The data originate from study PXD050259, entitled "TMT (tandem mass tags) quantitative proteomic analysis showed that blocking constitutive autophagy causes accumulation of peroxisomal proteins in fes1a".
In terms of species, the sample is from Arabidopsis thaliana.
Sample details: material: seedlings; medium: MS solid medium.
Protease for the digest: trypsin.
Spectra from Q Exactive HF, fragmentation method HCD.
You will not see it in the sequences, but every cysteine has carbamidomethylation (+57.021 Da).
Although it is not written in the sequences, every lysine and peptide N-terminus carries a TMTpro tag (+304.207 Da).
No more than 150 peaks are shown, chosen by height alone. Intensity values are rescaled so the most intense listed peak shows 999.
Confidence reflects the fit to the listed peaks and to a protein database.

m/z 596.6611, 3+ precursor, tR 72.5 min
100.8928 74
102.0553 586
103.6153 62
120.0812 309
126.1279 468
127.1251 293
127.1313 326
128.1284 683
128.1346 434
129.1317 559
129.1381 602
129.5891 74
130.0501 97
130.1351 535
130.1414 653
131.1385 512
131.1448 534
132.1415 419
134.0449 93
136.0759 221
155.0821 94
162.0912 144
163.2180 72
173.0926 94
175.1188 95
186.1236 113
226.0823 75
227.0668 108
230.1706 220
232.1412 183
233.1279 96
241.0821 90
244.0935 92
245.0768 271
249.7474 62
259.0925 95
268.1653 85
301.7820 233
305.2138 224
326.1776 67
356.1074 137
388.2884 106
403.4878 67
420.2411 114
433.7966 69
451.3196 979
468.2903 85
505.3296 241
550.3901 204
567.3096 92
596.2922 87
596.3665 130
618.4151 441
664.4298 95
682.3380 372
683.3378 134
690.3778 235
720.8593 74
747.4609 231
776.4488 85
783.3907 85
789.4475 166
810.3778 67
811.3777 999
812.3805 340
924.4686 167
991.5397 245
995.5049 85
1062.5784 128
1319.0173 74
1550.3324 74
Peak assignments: imm E = 102.0553, imm F = 120.0812, reporter = 126.1279, reporter = 127.1251, reporter = 127.1313, reporter = 128.1284, reporter = 128.1346, reporter = 129.1317, reporter = 129.1381, reporter = 130.1351, reporter = 130.1414, reporter = 131.1385, reporter = 131.1448, reporter = 132.1415, intact tag = 305.2138, b1 = 420.2411, y1 = 451.3196, y2 = 550.3901, b2 = 567.3096, y3 = 664.4298, b3 = 682.3380, b3 iso1 = 683.3378, y4-NH3 = 776.4488, b4 = 811.3777, b4 iso1 = 812.3805, b5 = 924.4686, b6 = 995.5049
Peptide call: DFDELAENVK - 99%
Elemental formula: C67[13C]14H128N14[15N]4O26
Share of listed intensity explained: 66%
Bonds covered: 9 of 9
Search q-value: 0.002
Order not fixed by the main ion series: none